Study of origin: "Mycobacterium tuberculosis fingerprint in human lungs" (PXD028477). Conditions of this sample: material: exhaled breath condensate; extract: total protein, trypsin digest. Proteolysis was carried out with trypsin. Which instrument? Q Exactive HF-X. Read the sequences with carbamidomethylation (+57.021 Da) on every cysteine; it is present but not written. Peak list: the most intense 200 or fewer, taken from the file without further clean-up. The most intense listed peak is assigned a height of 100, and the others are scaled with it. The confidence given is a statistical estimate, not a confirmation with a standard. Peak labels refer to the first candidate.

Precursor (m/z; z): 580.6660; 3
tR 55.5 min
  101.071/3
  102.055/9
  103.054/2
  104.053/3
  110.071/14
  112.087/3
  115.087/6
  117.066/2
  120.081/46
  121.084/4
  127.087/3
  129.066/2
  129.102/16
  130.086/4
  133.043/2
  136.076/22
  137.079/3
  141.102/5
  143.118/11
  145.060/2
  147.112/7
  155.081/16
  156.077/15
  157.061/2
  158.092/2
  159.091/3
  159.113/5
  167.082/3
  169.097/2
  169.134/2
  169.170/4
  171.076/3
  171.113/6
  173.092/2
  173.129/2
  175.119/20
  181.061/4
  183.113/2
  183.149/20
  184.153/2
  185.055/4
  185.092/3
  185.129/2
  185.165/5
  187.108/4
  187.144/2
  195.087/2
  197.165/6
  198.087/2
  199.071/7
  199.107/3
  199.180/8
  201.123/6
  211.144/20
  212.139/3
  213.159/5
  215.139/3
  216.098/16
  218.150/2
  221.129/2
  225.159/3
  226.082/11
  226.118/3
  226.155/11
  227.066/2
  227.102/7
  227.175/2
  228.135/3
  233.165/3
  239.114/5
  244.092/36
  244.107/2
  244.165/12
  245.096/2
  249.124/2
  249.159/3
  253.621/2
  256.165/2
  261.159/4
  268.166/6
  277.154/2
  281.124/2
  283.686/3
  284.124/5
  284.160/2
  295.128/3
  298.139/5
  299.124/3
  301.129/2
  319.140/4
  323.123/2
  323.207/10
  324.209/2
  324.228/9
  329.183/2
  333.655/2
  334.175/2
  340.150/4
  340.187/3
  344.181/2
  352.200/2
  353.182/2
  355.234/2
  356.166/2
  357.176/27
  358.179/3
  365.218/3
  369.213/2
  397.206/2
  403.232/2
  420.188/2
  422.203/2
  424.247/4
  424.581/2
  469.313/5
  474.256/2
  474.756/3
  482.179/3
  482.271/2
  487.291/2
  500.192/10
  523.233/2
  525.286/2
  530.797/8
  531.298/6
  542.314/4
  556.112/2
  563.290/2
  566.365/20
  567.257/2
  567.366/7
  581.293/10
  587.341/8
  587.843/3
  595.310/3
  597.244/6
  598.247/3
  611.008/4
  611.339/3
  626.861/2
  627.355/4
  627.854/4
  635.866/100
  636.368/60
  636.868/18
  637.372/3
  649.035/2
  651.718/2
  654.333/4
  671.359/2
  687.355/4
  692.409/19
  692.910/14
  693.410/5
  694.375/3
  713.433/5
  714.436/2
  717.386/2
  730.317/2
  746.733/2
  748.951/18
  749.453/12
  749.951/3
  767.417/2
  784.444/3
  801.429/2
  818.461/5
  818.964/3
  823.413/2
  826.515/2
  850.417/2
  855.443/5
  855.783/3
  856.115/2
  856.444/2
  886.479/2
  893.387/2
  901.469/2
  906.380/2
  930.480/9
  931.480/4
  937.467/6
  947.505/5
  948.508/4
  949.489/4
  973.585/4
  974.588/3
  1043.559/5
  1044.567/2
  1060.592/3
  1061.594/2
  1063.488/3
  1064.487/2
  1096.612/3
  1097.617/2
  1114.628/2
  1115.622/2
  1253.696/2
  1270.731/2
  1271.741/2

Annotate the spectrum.
102.055 immonium E; 112.087 immonium R-17; 136.076 immonium Y; 137.079 immonium Y isotope; 158.092 y1-17; 175.119 y1; 216.098 a2; 226.082 b2-18; 227.066 b2-17; 244.092 b2; 245.096 b2 isotope; 324.228 internal LIP; 329.183 a3; 340.150 b3-17; 357.176 b3; 358.179 b3 isotope; 474.256 y7^2; 474.756 y7^2 isotope; 487.291 internal PLIY; 525.286 y4-17; 530.797 y8^2; 531.298 y8^2 isotope; 542.314 y4; 587.341 y9^2; 587.843 y9^2 isotope; 626.861 y10-18^2; 627.355 y10-17^2; 627.854 y10-17^2 isotope; 635.866 y10^2; 636.368 y10^2 isotope; 636.868 y10^2 2nd isotope; 637.372 y10^2 3rd isotope; 654.333 y5-17; 671.359 y5; 692.409 y11^2; 692.910 y11^2 isotope; 693.410 y11^2 2nd isotope; 748.951 y12^2; 749.453 y12^2 isotope; 749.951 y12^2 2nd isotope; 767.417 y6-17; 784.444 y6; 930.480 y7-17; 931.480 y7-17 isotope; 947.505 y7; 948.508 y7 isotope; 1043.559 y8-17; 1044.567 y8-17 isotope; 1060.592 y8; 1061.594 y8 isotope; 1253.696 y10-17; 1270.731 y10; 1271.741 y10 isotope

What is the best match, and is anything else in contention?
  NELIPLIYLENPRR, probability 99%

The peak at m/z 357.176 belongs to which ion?
What appears at m/z 357.176 is b3, namely the first 3 residues (NEL), charge 1+.

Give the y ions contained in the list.
y1, y4, y5, y6, y7, y8, y9, y10, y11 and y12.

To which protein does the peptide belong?
Pregnancy zone protein (PZP, P20742, Homo sapiens), residues 158 to 171.